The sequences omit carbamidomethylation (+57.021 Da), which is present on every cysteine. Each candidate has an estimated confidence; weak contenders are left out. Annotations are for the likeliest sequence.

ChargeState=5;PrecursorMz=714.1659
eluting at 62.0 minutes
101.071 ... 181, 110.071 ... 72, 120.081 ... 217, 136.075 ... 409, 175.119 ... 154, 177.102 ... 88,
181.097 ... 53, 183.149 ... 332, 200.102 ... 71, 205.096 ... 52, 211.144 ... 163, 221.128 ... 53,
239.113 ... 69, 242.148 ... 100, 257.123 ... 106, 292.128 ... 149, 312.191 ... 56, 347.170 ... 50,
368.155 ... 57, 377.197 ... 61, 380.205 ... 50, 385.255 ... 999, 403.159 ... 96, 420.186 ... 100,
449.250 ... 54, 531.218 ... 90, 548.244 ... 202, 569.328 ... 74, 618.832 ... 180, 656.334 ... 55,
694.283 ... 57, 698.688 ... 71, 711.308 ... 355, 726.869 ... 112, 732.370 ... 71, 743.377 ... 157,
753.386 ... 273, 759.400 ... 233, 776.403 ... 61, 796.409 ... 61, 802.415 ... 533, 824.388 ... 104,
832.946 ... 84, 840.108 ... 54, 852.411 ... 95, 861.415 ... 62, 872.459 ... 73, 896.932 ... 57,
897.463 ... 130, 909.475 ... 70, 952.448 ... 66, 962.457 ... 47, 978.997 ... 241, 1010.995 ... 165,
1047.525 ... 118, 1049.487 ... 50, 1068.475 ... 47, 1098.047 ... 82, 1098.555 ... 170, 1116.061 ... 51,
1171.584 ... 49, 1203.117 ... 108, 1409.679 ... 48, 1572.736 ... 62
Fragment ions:
ion	m/z
y1 +R	175.119
y3 +PL	385.255
y11 2+	618.832
y13 2+ +TD	726.869
y14 2+ +V	776.403
y15 2+ +L	832.946
y16 2+ +E	897.463
y17 2+ +Y	978.997
y18 2+ +H	1047.525
y18 3+	698.688
y19 2+ +T	1098.047
y19 3+	732.370
y21 2+ +PL	1203.117
y21 3+	802.415
y22 3+ +L	840.108
y23 3+ +P	872.459
b2 +YQ	292.128
b3 +Q	420.186
b4 +Q	548.244
b5 +Y	711.308
b6 +L	824.388
b7 +Q	952.448
b3-NH3	403.159
b4-NH3	531.218
b5-NH3	694.283
internal FG-CO	177.102
internal PL-CO	183.149
internal FG	205.096
internal PL	211.144
internal TH	239.113
internal LQ	242.148
internal QQ	257.123
internal PLT	312.191
internal PLTH	449.250
Q immonium	101.071
H immonium	110.071
F immonium	120.081
Y immonium	136.075
y19 2+ 13C	1098.555
Rank 1: YQQQYLQPLPLTHYELVTDAFGHRAPDPLR
Confidence in the match: near certain
Modifications: none
Monoisotopic mass: 3565.8106 Da
Bonds covered: 18 of 29
Protein's organism: Homo sapiens
Measured neutral mass: 3565.793 Da
Residues whose order the peaks leave open: Y1-Q2, P10-L11, T18-D19, A20-D27, P28-L29

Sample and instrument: Organism(s): Homo sapiens. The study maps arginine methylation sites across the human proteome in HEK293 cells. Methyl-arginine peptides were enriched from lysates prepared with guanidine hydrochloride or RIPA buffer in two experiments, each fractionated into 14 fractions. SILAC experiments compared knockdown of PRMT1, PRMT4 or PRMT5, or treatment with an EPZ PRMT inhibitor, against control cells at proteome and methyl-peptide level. Digest: trypsin. Tandem mass spectra were obtained by HCD.